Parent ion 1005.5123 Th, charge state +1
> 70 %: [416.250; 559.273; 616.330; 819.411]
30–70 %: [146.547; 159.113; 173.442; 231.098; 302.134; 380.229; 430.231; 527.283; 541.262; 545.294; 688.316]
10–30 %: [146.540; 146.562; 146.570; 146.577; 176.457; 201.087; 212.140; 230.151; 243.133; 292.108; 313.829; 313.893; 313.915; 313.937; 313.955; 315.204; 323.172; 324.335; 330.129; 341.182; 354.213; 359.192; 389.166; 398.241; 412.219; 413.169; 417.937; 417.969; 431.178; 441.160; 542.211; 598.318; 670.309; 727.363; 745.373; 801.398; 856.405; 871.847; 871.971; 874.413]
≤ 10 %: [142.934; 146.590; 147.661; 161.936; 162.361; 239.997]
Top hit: SVKTEAEEL (99%)
Mods: none
Formula: C42H72N10O18
Calculated mass: 1004.5026 Da
Precursor mass error: +2.4 ppm
Explained intensity: 50%
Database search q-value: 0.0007
Source protein: Laminin subunit beta-3 (LAMB3, Q13751)
Protein positions: 1107-1115
Observed mass: 1004.505 Da
Matched peaks:
- y7, 819.411
- b4, 416.250
- b6, 616.330
- internal-TEA, 302.134
- b5, 545.294
- b5-H2O, 527.283
- internal-KTEA, 430.231
- a2, 159.113
- b7, 745.373
- b7-H2O, 727.363
- y7-H2O, 801.398
- b8, 874.413
- internal-EAE, 330.129
- internal-TEAE, 431.178
- internal-KTE-H2O, 341.182
- y2-H2O, 243.133
- b4-H2O, 398.241
- b8-H2O, 856.405
- b6-H2O, 598.318
- b3, 315.204
- internal-KTE, 359.192

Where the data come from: Sample: Homo sapiens. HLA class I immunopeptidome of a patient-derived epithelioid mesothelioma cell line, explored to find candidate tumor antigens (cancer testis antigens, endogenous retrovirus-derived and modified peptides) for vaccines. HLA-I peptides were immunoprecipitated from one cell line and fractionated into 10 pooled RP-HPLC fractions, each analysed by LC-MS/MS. The workflow contained no protease digestion step. Spectra from Orbitrap Fusion.